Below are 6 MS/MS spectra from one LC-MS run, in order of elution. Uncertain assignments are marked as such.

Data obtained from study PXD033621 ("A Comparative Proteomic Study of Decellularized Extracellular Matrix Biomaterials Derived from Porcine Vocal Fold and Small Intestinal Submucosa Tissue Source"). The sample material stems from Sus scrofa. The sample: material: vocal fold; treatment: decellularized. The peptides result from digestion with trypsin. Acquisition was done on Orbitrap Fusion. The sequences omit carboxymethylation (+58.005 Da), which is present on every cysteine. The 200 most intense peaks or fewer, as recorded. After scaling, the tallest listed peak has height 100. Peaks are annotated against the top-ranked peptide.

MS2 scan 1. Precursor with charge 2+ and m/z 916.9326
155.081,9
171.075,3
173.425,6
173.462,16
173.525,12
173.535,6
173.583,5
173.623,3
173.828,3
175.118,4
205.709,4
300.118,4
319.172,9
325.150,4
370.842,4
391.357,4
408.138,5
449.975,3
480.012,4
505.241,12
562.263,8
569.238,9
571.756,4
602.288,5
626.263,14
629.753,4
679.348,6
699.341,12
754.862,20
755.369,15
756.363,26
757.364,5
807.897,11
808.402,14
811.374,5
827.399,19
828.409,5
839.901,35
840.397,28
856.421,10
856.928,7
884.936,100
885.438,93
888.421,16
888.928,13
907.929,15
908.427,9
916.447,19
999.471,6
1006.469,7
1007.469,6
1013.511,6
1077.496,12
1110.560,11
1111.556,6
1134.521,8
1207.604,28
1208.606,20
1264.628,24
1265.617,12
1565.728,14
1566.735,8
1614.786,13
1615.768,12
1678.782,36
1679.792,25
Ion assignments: y1+ +R (175.118) | y3+ +SG (319.172) | y5+ +GE (505.241) | y6+ +P (602.288) | y7+ +P (699.341) | y8+ +G (756.363) | y9+ +A (827.399) | y12+ +P(ox)GL (1110.560) | y13+ +P (1207.604) | y14+ +G (1264.628) | y16++ +PM(ox) (754.862) | y17+ +G (1565.728) | y18+ +P(ox) (1678.782) | y18++ (839.901) | y19++ +P (888.421) | b2+ +GP (155.081) | b4+ +P(ox)G (325.150) | b6+ +PM(ox) (569.238) | b7+ +G (626.263) | b11+ (1006.469) | b12+ +A (1077.496) | b13+ +G (1134.521) | y18-CH4SO+ (1614.786) | y18-CH4SO++ (807.897) | y19-CH4SO++ (856.421) | b7-CH4SO+ (562.263) | b12-CH4SO+ (1013.511) | p-CH4SO++ (884.936) | p-H2O++ (907.929) | int. P(ox)G (171.075) | y16++ 13C (755.369) | y8+ 13C (757.364) | y18-CH4SO++ 13C (808.402) | y9+ 13C (828.409) | y18++ 13C (840.397) | y19-CH4SO++ 13C (856.928) | p-CH4SO++ 13C (885.438) | y19++ 13C (888.928) | p-H2O++ 13C (908.427) | b11+ 13C (1007.469) | y12+ 13C (1111.556) | y13+ 13C (1208.606) | y17+ 13C (1566.735) | y18+ 13C (1679.792)
Peptide candidates:
1. GPP(ox)GPM(ox)GPP(ox)GLAGPPGESGR (60%)
2. GPP(ox)GP(ox)MGPP(ox)GLAGPPGESGR (15%)
Localization is not certain.

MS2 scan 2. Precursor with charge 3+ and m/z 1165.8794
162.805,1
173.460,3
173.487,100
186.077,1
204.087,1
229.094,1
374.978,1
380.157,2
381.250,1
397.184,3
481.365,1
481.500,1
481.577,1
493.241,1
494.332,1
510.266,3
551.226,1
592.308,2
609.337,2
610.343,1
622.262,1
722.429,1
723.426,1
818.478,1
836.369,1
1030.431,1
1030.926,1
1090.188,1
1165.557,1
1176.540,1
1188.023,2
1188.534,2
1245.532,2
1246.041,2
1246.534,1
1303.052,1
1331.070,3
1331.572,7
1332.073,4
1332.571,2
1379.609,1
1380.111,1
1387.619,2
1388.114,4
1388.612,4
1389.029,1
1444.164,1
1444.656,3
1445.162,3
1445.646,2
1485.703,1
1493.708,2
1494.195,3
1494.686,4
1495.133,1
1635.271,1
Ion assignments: y4+ (551.226) | y5+ +A (622.262) | y11+ (1176.540) | y21++ (1188.023) | y22++ +N(deam) (1245.532) | y24++ +GN (1331.070) | y25++ +I (1387.619) | y26++ +I (1444.164) | y27++ +V (1493.708) | b2+ +NN (229.094) | b4+ +PA (397.184) | b5+ +I (510.266) | b6+ +V (609.337) | b7+ +I (722.429) | y18-NH3++ (1030.431) | b4-NH3+ (380.157) | b5-NH3+ (493.241) | b6-NH3+ (592.308) | b8-NH3+ (818.478) | b6+ 13C (610.343) | b7+ 13C (723.426) | y18-NH3++ 13C (1030.926) | y21++ 13C (1188.534) | y22++ 13C (1246.041) | y22++ 13C2 (1246.534) | y24++ 13C (1331.572) | y24++ 13C2 (1332.073) | y24++ 13C3 (1332.571) | y25++ 13C (1388.114) | y25++ 13C2 (1388.612) | y26++ 13C (1444.656) | y26++ 13C2 (1445.162)
Peptide candidates:
1. NNPAIVIIGNN(deam)GQIQYDHQNDGANQALASCQR (80%)

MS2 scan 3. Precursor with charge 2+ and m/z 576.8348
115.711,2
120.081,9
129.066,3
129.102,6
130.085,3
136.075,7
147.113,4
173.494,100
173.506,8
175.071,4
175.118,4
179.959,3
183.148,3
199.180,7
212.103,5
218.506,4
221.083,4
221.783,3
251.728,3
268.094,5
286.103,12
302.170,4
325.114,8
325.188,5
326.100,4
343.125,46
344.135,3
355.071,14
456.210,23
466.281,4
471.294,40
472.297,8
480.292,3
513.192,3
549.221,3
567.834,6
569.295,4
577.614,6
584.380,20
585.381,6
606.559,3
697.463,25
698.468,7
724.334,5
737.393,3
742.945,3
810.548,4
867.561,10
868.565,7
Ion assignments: y1+ +K (147.113) | y4+ +PNI (471.294) | y5+ +L (584.380) | y6+ +L (697.463) | y7+ +L (810.548) | y8+ +G (867.561) | b2+ +(fo)-EQ (286.103) | b3+ +G (343.125) | b4+ +L (456.210) | b5+ +L (569.295) | y1-H2O+ (129.102) | y1-NH3+ (130.085) | b2-H2O+ (268.094) | b3-H2O+ (325.114) | b3-NH3+ (326.100) | p-H2O++ (567.834) | int. PN (212.103) | int. LPN (325.188) | y4+ 13C (472.297) | y5+ 13C (585.381) | y6+ 13C (698.468) | y8+ 13C (868.565)
Peptide candidates:
1. (fo)-EQGLLLPNIK (90%)
Modified residues: formylation on the N-terminus

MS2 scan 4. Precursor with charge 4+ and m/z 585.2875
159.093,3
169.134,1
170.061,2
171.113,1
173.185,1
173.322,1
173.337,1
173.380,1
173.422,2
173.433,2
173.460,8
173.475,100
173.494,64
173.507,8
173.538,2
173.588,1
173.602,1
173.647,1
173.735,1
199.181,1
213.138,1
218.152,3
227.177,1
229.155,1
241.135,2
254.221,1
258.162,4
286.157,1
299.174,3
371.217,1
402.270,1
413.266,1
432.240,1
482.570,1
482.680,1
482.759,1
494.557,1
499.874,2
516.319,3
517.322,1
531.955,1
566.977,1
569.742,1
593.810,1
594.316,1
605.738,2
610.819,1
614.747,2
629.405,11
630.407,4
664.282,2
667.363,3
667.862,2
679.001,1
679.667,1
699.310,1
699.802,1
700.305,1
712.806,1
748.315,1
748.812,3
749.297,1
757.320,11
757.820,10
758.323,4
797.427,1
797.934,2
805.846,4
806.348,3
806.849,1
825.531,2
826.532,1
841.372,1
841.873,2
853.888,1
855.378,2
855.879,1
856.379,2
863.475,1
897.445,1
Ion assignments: y2+ +AK (218.152) | y4+ +AI (402.270) | y5+ +N (516.319) | y6+ +L (629.405) | y8+ +PV (825.531) | y8++ (413.266) | y11++ +LE(ca)D (610.819) | y12++ +L (667.363) | y14++ +PY (797.427) | b2+ +WV (286.157) | a2+ (258.162) | W immonium (159.093) | y5+ 13C (517.322) | y6+ 13C (630.407) | y12++ 13C (667.862) | y14++ 13C (797.934) | y8+ 13C (826.532)
Peptide candidates:
1. WVEESNPYLLEDPVLNAIAK plus a calcium ion in place of two protons (+37.947 Da), site not determined (40%)

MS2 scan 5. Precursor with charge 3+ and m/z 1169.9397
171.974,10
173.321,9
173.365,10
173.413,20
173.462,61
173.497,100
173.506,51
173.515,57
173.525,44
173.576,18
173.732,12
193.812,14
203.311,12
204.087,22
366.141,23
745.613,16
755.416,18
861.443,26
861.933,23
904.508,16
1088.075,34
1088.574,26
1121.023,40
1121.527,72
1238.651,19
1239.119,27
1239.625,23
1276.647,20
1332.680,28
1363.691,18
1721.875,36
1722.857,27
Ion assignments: y8+ (904.508) | y13+ (1363.691) | y16+ +PNF (1721.875) | y16++ (861.443) | y21++ (1088.075) | y24++ +PGF (1238.651) | b13+ (1332.680) | y21++ 13C (1088.574)
Peptide candidates:
1. LTPSVTPAYTPGFPSGVLPNFSSGVETNSLQTLK with an M+1 precursor (60%)

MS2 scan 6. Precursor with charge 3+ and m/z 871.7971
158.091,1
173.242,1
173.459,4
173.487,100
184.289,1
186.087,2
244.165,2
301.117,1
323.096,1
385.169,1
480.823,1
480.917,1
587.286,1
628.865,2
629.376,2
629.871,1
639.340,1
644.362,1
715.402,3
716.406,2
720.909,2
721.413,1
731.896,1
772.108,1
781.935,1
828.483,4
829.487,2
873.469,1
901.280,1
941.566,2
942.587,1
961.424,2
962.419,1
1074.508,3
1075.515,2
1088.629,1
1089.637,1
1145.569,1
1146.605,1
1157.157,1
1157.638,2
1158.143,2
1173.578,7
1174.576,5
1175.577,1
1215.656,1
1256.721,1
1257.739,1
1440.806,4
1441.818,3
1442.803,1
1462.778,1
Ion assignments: y2+ +PK (244.165) | y6+ (644.362) | y7+ +A (715.402) | y8+ +L (828.483) | y9+ +I (941.566) | y10+ +F (1088.629) | y12+ +PA (1256.721) | y12++ (628.865) | y14+ +PS (1440.806) | y14++ (720.909) | b2+ +NA (186.087) | b3+ +D (301.117) | b9+ (961.424) | b10+ +I (1074.508) | b11+ +V (1173.578) | a2+ (158.091) | y7+ 13C (716.406) | y14++ 13C (721.413) | y8+ 13C (829.487) | b10+ 13C (1075.515) | y10+ 13C (1089.637) | b11+ 13C (1174.576) | b11+ 13C2 (1175.577) | y14+ 13C (1441.818)
Peptide candidates:
1. NADPGELELIVPSPAFILAAESLPK and a sodium ion in place of a proton (+21.982 Da), position not fixed by the fragments (90%)